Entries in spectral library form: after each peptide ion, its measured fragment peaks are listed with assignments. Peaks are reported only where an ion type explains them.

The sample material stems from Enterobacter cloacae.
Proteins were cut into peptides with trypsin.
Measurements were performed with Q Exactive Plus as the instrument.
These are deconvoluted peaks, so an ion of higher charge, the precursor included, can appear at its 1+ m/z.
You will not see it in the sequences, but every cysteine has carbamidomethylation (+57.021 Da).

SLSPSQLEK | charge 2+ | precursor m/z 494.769
70.066  157 imm. P; 84.045  76 imm. E-H2O; 84.082  94 imm. K-NH3; 86.097  418 imm. L/I; 101.072  66 imm. Q
102.056  47 imm. E; 129.103  122 y1-H2O; 130.087  54 y1-NH3; 147.113  97 y1; 157.098  48 int SP-CO
173.129  999 a2; 185.092  58 int SP; 201.124  414 b2; 288.155  75 b3; 313.151  52 int PSQ
389.242  49 y3; 400.183  37 int SPSQ; 426.236  36 int PSQL; 555.278  31 int PSQLE; 604.333  124 y5
701.384  566 y6; 770.407  146 y7-H2O; 788.416  587 y7
Chance of being right: 99%